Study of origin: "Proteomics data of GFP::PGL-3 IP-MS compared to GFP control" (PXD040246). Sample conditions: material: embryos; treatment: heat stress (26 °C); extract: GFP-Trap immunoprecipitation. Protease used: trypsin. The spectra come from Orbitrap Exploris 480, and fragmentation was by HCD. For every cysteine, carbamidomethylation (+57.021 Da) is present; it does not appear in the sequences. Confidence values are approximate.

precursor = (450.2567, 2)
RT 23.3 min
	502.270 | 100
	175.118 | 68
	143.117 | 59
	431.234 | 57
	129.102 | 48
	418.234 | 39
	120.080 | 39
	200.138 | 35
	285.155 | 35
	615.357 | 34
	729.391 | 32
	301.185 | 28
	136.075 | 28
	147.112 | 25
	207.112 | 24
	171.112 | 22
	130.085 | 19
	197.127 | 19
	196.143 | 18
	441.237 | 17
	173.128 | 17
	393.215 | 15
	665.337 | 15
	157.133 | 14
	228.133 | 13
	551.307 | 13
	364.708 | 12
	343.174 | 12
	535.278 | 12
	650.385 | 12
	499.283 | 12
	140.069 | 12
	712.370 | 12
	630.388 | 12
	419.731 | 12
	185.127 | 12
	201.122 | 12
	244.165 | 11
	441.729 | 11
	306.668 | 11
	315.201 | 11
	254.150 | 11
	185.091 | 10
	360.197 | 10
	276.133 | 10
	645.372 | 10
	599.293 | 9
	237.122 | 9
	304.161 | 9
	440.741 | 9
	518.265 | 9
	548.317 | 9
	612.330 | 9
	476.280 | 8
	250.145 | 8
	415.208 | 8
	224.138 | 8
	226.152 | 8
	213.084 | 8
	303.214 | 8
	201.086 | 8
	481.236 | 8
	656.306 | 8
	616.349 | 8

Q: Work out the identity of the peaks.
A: y1 +R at 175.118; y3 +AN at 360.197; y4 +A at 431.234; y5 +A at 502.270; y6 +L at 615.357; y7 +N at 729.391; b2 +GL at 171.112; b3 +N at 285.155; y3-NH3 at 343.174; y7-NH3 at 712.370; a2 at 143.117

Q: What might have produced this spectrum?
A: GLNLAAANR, 99%

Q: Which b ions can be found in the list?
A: b2 and b3.

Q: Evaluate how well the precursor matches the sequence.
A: Using the theoretical m/z of 450.2565, one obtains an error of +0.4 ppm.